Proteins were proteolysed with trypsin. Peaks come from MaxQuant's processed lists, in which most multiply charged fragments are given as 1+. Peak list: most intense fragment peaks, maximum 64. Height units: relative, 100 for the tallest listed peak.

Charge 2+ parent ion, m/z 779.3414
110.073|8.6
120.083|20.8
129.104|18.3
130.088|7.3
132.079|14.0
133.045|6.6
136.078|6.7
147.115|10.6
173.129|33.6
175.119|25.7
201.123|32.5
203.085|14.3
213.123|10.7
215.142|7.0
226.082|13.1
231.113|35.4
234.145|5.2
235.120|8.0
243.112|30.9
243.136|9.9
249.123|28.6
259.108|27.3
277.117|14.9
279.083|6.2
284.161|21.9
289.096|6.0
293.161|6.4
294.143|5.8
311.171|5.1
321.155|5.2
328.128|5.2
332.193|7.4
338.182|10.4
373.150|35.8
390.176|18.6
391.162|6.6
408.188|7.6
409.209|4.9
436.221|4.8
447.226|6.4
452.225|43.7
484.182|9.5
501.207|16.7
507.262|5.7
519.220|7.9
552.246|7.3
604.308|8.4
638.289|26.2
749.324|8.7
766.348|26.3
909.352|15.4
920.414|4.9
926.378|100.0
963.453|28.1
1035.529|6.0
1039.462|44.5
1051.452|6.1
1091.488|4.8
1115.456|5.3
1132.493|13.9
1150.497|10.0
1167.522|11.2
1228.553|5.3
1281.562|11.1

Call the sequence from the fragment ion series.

Neutral precursor mass: 1556.668 Da, from m/z 779.3414 at charge 2+.

y series, reading in from the C-terminus, initial value water plus a proton (19.018):
y1 175.119: +156.101 = R
y2 338.182: +163.063 = Y
y3 452.225: +114.043 = N
y? 638.289: +186.064 = a mass that would fit W, or A + D, or E + G
y? 766.348: +128.059 = Q
y? 926.378: +160.030 = C(+57.02)
y? 1039.462: +113.084 = L/I
y? 1167.522: +128.060 = Q
y? 1281.562: +114.040 = N
What is left from the last y ion to MH+: 276.11 = a mass that would fit E + F

Here is the b series, read from the N-terminus and starting from a proton (1.007):
b2 277.117: +276.110 = a mass that would fit E + F
b3 391.162: +114.045 = N
b4 519.220: +128.058 = Q

Combined: <gap 276.110>NQLC[Carbamidomethyl]Q<gap 186.064>NYR. These steps give only the mass of each gap. Read L as L or I.

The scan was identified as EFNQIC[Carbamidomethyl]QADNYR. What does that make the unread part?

Gap 276.110 -> EF (276.111)
Gap 186.064 -> AD (186.064)
Calculated mass 1556.668 Da; observed 1556.668 Da.

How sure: very high, 99%
Annotated peaks: {"175.119": "y1", "338.182": "y2", "452.225": "y3", "638.289": "y5", "766.348": "y6", "926.378": "y7", "1039.462": "y8", "1167.522": "y9", "1281.562": "y10", "277.117": "b2", "391.162": "b3", "519.220": "b4", "321.155": "y2-NH3", "749.324": "y6-NH3", "909.352": "y7-NH3", "1150.497": "y9-NH3", "259.108": "b2-H2O", "373.150": "b3-H2O", "501.207": "b4-H2O", "249.123": "a2", "289.096": "C[Carbamidomethyl]Q internal", "390.176": "FNQ internal", "120.083": "imm F", "136.078": "imm Y"}